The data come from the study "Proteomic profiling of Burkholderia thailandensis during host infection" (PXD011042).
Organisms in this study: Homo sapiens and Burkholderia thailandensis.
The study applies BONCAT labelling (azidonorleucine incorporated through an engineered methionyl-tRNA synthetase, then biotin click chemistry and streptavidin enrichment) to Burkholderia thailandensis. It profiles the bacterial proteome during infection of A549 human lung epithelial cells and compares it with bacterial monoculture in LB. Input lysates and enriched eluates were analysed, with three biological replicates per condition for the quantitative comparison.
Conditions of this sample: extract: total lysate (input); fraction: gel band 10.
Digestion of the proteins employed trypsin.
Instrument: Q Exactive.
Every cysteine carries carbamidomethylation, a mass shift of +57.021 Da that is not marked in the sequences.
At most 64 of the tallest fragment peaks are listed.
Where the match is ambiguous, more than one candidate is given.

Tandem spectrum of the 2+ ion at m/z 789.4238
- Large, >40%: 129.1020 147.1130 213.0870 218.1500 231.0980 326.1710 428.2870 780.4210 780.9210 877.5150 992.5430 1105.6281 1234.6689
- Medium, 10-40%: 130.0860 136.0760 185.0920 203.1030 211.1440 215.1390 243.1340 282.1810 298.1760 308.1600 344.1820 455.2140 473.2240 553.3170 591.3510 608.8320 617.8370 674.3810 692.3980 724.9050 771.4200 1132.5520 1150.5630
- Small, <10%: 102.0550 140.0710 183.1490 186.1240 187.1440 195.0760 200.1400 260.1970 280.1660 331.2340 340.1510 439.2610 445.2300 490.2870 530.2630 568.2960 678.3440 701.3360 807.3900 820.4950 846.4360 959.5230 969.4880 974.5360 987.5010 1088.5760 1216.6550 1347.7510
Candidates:
* ETIELDGKTYPLAK, probability 0.99
Modified residues: none | Molecular formula: C71H116N16O24 | Theoretical neutral mass: 1576.8348 Da | Matched intensity: 89% | Backbone bonds with an ion: 13 of 13 | Protein match: Large ribosomal subunit protein bL31B (rpmE2, Q2SWG5) | Residues: 33-46 | Precursor neutral mass: 1576.833 Da | Residues the ladder does not order: none
What each peak is: 147.1130 y1; 218.1500 y2; 331.2340 y3; 428.2870 y4; 591.3510 y5; 692.3980 y6; 820.4950 y7; 877.5150 y8; 439.2610 y8^2; 992.5430 y9; 1105.6281 y10; 553.3170 y10^2; 1234.6689 y11; 617.8370 y11^2; 1347.7510 y12; 674.3810 y12^2; 724.9050 y13^2; 231.0980 b2; 344.1820 b3; 473.2240 b4; 701.3360 b6; 987.5010 b9; 1150.5630 b10; 129.1020 y1-H2O; 130.0860 y1-NH3; 200.1400 y2-H2O; 974.5360 y9-H2O; 1216.6550 y11-H2O; 608.8320 y11-H2O^2; 213.0870 b2-H2O; 326.1710 b3-H2O; 455.2140 b4-H2O; 568.2960 b5-H2O; 969.4880 b9-H2O; 1132.5520 b10-H2O; 102.0550 a1; 203.1030 a2; 445.2300 a4; 780.4210 precursor-H2O^2; 183.1490 int PL-CO; 186.1240 int GK; 187.1440 int TI-CO; 211.1440 int PL; 215.1390 int TI; 243.1340 int IE; 282.1810 int PLA; 136.0760 immonium Y; 780.9210 precursor-H2O^2 M+1